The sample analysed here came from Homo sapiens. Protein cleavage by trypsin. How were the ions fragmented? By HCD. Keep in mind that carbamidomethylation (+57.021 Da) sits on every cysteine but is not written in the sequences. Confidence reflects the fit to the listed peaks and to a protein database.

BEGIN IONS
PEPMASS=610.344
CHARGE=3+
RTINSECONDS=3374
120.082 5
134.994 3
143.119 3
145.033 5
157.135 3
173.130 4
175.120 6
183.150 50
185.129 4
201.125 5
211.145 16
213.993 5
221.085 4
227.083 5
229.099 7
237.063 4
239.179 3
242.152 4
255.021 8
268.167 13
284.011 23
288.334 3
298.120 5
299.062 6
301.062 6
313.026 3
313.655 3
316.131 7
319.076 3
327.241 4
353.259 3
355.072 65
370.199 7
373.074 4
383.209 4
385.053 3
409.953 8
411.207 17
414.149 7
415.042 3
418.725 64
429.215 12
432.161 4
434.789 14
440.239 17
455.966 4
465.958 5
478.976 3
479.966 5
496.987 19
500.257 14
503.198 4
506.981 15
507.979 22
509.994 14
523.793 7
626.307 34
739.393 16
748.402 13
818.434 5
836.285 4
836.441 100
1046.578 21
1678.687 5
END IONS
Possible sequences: {"[+42.0106]-WSLALGLPLPLGEHAGR": "99%"}
Mods: acetylation on the N-terminus | Formula: C85H133N23O22 | Bonds covered: 10 of 16 | Source protein: Enhancer of mRNA-decapping protein 3 (EDC3, Q96F86) | Observed mass: 1828.010 Da | Stretches of unproven order: L5-L7, P8-L9, G12-E13, H14-G16
Identified fragments:
157.135  int LA-28
173.130  int SL-28
175.120  y1
183.150  int LP-28
185.129  int LA
201.125  int SL
211.145  int LP
229.099  b1
242.152  int ALG
268.167  int GLP
298.120  b2-18
313.655  y6^2
316.131  b2
370.199  y7^2
411.207  b3-18
418.725  y8^2
429.215  b3
440.239  y4
500.257  b4
523.793  y10^2
626.307  y6
739.393  y7
818.434  y8-18
836.441  y8
1046.578  y10